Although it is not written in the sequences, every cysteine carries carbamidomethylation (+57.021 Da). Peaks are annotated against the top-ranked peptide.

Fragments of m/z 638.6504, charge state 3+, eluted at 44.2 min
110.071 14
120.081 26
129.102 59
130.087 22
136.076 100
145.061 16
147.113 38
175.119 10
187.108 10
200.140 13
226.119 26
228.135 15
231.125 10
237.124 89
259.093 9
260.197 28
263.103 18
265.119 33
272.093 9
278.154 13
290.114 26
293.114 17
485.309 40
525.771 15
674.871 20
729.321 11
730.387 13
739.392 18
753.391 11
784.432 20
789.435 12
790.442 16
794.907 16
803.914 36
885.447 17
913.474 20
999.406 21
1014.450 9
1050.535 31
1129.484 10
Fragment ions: y_1 (147.11) | y_2 (260.20) | y_4 (485.31) | y_7 (784.43) | y_8 (913.47) | y_9 (1050.54) | y_9^2 (525.77) | y_12^2 (674.87) | y_13^2 (739.39) | y_14^2 (803.91) | y_15^2 (885.45) | b_1 (145.06) | y_1-18 (129.10) | y_1-17 (130.09) | y_13-18^2 (730.39) | y_14-18^2 (794.91) | b_2-18 (290.11) | internal PQ (226.12) | internal EE (259.09) | internal YE-28 (265.12) | internal YE (293.11) | imm H (110.07) | imm Y (136.08)
Likeliest peptide: (carb)-TYEEGLKHEANNPQLK [99%]
Chemical formula: C82H128N24O29
Precursor mass error: +0.8 ppm
Share of listed intensity explained: 68%
Bonds covered: 10 of 15
Taxon: Homo sapiens
Precursor neutral mass: 1912.929 Da
Residues the ladder does not order: G5-K7, A10-N12, P13-Q14

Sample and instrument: Sample origin: Homo sapiens. The sample: clinical group: histologically normal; time: adult; material: testis; extract: basic reversed-phase peptide fractionation; method: basic reversed-phase fractionation, LTQ Orbitrap Elite; fraction: 19. Peptides were generated by digestion with trypsin. The spectra were recorded with HCD fragmentation.